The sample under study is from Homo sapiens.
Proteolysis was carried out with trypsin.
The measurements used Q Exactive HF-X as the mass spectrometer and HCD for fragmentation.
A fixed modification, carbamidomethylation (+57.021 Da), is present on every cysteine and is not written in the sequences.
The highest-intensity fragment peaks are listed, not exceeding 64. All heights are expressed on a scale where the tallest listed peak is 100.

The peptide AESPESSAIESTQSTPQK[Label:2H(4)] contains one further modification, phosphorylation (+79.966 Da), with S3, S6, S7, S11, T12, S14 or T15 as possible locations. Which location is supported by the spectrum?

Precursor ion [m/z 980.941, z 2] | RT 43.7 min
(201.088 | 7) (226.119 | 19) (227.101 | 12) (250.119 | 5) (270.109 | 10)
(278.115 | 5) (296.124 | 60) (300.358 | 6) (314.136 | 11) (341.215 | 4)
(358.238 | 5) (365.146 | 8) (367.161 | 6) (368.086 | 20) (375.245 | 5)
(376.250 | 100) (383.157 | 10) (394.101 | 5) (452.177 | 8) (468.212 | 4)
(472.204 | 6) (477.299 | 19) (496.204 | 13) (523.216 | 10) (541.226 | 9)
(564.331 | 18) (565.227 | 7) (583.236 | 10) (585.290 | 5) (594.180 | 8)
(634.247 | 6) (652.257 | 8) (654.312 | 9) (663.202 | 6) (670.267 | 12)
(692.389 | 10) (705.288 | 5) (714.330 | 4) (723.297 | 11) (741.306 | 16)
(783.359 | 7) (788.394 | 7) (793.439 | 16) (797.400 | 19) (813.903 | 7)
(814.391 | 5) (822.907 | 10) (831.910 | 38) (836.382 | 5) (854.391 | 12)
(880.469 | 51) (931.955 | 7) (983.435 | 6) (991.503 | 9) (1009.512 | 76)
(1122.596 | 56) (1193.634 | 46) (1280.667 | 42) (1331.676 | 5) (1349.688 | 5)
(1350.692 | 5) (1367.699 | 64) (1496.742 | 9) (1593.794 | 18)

Fits S3, not S6: b3 at 368.086, y15^2+ at 797.400 and y13 at 1367.699. The ion evidence from b3 at 368.086, y12 at 1280.667 and y13 at 1367.699 matches a modified S3 and not a modification on S7. The evidence from y9 at 1009.512, y10 at 1122.596 and y13 at 1367.699 fits S3 and not S11. It is on S3, making the peptide AES[Phospho]PESSAIESTQSTPQK[Label:2H(4)].

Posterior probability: 0.99
Interpreted peaks: 201.088 b2 | 226.119 int(PQ) | 227.101 int(PE) | 270.109 b3-H3PO4 | 296.124 int(PES-H2O) | 314.136 int(PES) | 358.238 y3-H2O | 367.161 b4-H3PO4 | 368.086 b3 | 376.250 y3 | 394.101 int(ES[Phospho]P) | 472.204 int(PESSA) | 477.299 y4 | 496.204 b5-H3PO4 | 564.331 y5 | 583.236 b6-H3PO4 | 585.290 int(PESSAI) | 594.180 b5 | 663.202 b6-H2O | 670.267 b7-H3PO4 | 692.389 y6 | 741.306 b8-H3PO4 | 788.394 y15-H2O^2+ | 793.439 y7 | 797.400 y15^2+ | 831.910 y16-H3PO4^2+ | 854.391 b9-H3PO4 | 880.469 y8 | 931.955 precursor-H3PO4^2+ | 983.435 b10-H3PO4 | 991.503 y9-H2O | 1009.512 y9 | 1122.596 y10 | 1193.634 y11 | 1280.667 y12 | 1349.688 y13-H2O | 1350.692 y13-H2O iso1 | 1367.699 y13 | 1496.742 y14 | 1593.794 y15